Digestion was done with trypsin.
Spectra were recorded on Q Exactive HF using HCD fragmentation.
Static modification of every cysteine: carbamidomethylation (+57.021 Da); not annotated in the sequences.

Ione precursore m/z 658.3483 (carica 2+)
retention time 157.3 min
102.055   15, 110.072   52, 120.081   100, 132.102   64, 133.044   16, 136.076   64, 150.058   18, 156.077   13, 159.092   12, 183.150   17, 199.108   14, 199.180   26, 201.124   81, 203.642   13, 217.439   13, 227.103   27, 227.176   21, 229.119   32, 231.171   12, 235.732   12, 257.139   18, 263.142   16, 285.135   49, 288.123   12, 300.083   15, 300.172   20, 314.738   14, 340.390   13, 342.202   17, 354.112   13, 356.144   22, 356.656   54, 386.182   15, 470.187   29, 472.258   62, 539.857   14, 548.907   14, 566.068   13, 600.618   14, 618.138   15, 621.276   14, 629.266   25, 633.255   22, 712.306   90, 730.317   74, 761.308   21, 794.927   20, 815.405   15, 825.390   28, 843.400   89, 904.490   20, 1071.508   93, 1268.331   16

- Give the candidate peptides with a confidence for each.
  HFTNETLLDIL
Conf.: almost certain, 99%
Other contenders: -

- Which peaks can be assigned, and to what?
  102.055,immonium E
110.072,immonium H
120.081,immonium F
132.102,y(1)
201.124,int. LD-CO
227.176,y(2)-H2O
229.119,int. LD
257.139,a(2)
285.135,b(2)
342.202,y(3)-H2O
356.656,b(6)-H2O++
386.182,b(3)
629.266,b(5)
712.306,b(6)-H2O
730.317,b(6)
815.405,a(7)
825.390,b(7)-H2O
843.400,b(7)
1071.508,b(9)

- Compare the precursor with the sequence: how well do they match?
  m/z calculated: 658.3483. Resulting error: +0.1 ppm.

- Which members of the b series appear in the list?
  b2, b3, b5, b6, b7 and b9.

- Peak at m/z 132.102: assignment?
  m/z 132.102: y(1), the last residue (L), charge 1+.

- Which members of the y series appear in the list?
  y1.